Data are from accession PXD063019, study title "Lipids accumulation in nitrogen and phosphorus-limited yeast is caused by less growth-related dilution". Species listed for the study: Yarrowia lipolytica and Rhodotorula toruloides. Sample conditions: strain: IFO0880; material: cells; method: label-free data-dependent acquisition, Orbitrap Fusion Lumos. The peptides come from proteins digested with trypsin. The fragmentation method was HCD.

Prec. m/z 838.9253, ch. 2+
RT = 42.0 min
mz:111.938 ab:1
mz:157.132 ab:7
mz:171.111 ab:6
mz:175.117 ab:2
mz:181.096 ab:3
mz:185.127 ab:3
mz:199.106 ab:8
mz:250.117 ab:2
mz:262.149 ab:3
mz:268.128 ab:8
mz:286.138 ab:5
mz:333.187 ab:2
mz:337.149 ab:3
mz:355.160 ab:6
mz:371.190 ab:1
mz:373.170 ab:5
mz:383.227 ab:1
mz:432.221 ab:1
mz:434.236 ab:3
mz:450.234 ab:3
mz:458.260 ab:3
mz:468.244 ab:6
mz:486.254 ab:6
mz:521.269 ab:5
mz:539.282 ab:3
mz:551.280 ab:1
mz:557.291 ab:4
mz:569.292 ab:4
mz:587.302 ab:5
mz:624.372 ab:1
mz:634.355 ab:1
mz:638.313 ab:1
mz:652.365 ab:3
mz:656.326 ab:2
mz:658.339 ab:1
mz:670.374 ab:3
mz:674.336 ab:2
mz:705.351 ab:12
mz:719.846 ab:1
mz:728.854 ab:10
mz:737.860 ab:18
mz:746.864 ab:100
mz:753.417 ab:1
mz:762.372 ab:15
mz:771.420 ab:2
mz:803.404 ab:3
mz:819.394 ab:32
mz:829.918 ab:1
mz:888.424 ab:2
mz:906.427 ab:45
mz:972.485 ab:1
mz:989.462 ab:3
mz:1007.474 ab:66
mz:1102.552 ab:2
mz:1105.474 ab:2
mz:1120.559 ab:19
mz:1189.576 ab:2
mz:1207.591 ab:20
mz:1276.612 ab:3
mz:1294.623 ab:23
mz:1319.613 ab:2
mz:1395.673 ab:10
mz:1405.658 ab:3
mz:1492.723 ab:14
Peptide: ALPTSSLTSGGPSSTASR [99%]
PTMs: none; Formula: C68H117N21O28; Calculated monoisotopic mass: 1675.8377 Da; Error: -1.0 ppm; Bond coverage: 16 of 17; Neutral mass: 1675.836 Da
Annotation:
mz:111.938 ab:1 = ?
mz:157.132 ab:7 = a2
mz:171.111 ab:6 = int PT-CO
mz:175.117 ab:2 = y1
mz:181.096 ab:3 = int PT-H2O
mz:185.127 ab:3 = b2
mz:199.106 ab:8 = int PT
mz:250.117 ab:2 = ?
mz:262.149 ab:3 = y2
mz:268.128 ab:8 = int PTS-H2O
mz:286.138 ab:5 = int PTS
mz:333.187 ab:2 = y3
mz:337.149 ab:3 = ?
mz:355.160 ab:6 = ?
mz:371.190 ab:1 = ?
mz:373.170 ab:5 = int PTSS
mz:383.227 ab:1 = b4
mz:432.221 ab:1 = ?
mz:434.236 ab:3 = y4
mz:450.234 ab:3 = ?
mz:458.260 ab:3 = ?
mz:468.244 ab:6 = ?
mz:486.254 ab:6 = int PTSSL
mz:521.269 ab:5 = y5
mz:539.282 ab:3 = b6-H2O
mz:551.280 ab:1 = ?
mz:557.291 ab:4 = b6
mz:569.292 ab:4 = ?
mz:587.302 ab:5 = int PTSSLT
mz:624.372 ab:1 = ?
mz:634.355 ab:1 = ?
mz:638.313 ab:1 = ?
mz:652.365 ab:3 = b7-H2O
mz:656.326 ab:2 = ?
mz:658.339 ab:1 = ?
mz:670.374 ab:3 = b7
mz:674.336 ab:2 = ?
mz:705.351 ab:12 = y7
mz:719.846 ab:1 = ?
mz:728.854 ab:10 = ?
mz:737.860 ab:18 = y16-H2O^2
mz:746.864 ab:100 = y16^2
mz:753.417 ab:1 = b8-H2O
mz:762.372 ab:15 = y8
mz:771.420 ab:2 = b8
mz:803.404 ab:3 = y17^2
mz:819.394 ab:32 = y9
mz:829.918 ab:1 = precursor-H2O^2
mz:888.424 ab:2 = y10-H2O
mz:906.427 ab:45 = y10
mz:972.485 ab:1 = b11
mz:989.462 ab:3 = y11-H2O
mz:1007.474 ab:66 = y11
mz:1102.552 ab:2 = y12-H2O
mz:1105.474 ab:2 = ?
mz:1120.559 ab:19 = y12
mz:1189.576 ab:2 = y13-H2O
mz:1207.591 ab:20 = y13
mz:1276.612 ab:3 = y14-H2O
mz:1294.623 ab:23 = y14
mz:1319.613 ab:2 = ?
mz:1395.673 ab:10 = y15
mz:1405.658 ab:3 = ?
mz:1492.723 ab:14 = y16